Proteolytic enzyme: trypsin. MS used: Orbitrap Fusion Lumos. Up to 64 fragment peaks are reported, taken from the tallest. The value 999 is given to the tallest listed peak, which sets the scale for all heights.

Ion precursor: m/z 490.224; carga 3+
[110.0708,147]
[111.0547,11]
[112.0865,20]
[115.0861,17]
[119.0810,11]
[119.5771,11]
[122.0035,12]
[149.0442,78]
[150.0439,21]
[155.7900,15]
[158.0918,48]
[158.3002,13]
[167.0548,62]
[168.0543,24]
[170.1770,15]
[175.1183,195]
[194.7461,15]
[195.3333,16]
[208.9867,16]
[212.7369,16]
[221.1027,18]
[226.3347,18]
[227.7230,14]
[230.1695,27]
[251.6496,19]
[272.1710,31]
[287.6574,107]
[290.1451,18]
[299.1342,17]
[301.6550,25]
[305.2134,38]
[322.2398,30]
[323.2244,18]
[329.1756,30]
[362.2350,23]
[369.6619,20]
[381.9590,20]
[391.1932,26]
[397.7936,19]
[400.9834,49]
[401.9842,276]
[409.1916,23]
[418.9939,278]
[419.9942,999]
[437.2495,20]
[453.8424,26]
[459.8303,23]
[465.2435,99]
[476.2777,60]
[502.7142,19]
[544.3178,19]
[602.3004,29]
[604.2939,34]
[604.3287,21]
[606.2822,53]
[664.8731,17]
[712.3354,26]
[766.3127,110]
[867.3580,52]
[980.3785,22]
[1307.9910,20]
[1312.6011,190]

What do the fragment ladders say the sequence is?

The neutral mass of the precursor (m/z 490.224, 3+) is 1467.650 Da.

Starting from water plus a proton (19.018), the y series reads from the C-terminus:
y1 175.1183: +156.1005 = R
y2 290.1451: +115.0268 = D
y3 391.1932: +101.0481 = T
y5 606.2822: +215.0890 = a gap consistent with N + T, or Q + S
y6 766.3127: +160.0305 = C(+57.02)
y7 867.3580: +101.0453 = T
Intact peptide (MH+) less the final y ion: 601.30 = a gap consistent with C(+57.02) + H, after taking off the terminal +304.21

b ladder, read from the N-terminal end, beginning with a proton (1.007):
b1 465.2435: +464.2362 = C(+57.02) with the terminal +304.21
b2 602.3004: +137.0569 = H

Sequence with mass gaps: [+304.2071]-C[+57.0215]HTC[+57.0215][215.0890 Da]TDR.

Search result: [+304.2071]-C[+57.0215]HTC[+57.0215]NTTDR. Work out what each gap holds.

215.0890 Da is NT, whose residues add up to 215.091.
The whole peptide comes to 1467.652 Da, against 1467.650 measured.

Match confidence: 99%
Fragment ions: y1 175.1183, y2 290.1451, y3 391.1932, y5 606.2822, y6 766.3127, y7 867.3580, y8^2+ 502.7142, b1 465.2435, b2 602.3004, b2^2+ 301.6550, y1-NH3 158.0918, a1 437.2495, imm. H 110.0708, imm. R-NH3 112.0865, cleaved tag 305.2134